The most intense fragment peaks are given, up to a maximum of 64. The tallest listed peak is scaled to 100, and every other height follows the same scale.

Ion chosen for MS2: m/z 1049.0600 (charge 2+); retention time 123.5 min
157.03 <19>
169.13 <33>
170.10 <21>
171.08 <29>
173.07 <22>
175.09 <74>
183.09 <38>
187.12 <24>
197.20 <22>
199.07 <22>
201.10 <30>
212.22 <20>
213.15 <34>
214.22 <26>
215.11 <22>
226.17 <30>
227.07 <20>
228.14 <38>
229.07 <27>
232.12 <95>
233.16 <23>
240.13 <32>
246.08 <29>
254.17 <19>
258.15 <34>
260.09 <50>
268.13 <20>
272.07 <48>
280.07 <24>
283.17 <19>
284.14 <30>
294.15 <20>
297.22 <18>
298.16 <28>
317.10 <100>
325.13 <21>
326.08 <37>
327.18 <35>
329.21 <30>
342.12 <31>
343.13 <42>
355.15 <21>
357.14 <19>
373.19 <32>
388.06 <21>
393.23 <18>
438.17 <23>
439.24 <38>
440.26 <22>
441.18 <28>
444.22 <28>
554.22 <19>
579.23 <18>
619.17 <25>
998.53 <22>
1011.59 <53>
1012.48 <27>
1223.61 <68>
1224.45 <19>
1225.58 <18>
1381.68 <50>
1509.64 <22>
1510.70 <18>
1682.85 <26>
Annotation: 175.09: y1 +R | 246.08: y2 +A | 444.22: y4 +VV | 1011.59: y9 | 1223.61: y11 +PD | 1381.68: y13 +SA | 260.09: b2 +C(+57.02)V | 317.10: b3 +G | 157.03: y1-H2O | 228.14: y2-H2O | 232.12: a2 | 1012.48: y9 13C | 1224.45: y11 13C
Likeliest peptide: C(+57.02)VGVTAGASAPDILVQNVVAR
Confidence in the match: highly likely, 90%
Modified residues: carbamidomethylation on C1 | Elemental formula: C89H153N27O29S | Theoretical neutral mass: 2096.1048 Da | Precursor error: +0.3 ppm | Cleavages seen: 8 of 20 | Protein match: 4-hydroxy-3-methylbut-2-enyl diphosphate reductase (ispH, P62625)

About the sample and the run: The biological source of the sample is Escherichia coli. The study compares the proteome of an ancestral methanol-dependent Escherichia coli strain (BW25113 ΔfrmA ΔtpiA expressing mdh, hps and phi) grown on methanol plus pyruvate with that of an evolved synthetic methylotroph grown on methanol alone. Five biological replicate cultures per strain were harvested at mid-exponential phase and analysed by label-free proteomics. Conditions of this sample: material: cells. The digesting enzyme was trypsin. Instrument: Orbitrap Fusion Lumos. MS2 resolution: low (0.5 m/z tolerance).